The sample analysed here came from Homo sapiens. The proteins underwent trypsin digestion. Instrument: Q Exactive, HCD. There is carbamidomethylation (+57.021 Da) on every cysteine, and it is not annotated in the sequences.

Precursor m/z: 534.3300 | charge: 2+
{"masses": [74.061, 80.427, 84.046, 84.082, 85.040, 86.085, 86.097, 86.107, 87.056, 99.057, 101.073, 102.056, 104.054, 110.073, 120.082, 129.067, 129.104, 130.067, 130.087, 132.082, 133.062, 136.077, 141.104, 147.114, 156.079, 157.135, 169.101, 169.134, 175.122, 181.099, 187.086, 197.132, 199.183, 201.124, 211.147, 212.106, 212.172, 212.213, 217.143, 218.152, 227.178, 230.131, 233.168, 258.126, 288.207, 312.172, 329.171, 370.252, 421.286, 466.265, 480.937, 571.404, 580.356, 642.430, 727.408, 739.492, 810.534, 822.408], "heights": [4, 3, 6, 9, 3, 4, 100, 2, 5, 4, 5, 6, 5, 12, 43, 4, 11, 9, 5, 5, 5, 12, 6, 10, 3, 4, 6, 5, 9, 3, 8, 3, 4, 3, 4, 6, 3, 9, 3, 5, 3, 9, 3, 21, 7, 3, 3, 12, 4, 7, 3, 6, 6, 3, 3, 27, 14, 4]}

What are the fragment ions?
86.097 immonium L/I | 739.492 y7 | 258.126 b2 | 810.534 y8 | 370.252 y7(2+) | 230.131 a2 | 175.122 y1 | 288.207 y2 | 571.404 y5 | 141.104 internal AP-28 | 169.101 internal AP | 199.183 internal LL-28 | 642.430 y6 | 227.178 internal LL | 329.171 b3

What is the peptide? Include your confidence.
AWAPAVALLR [99%]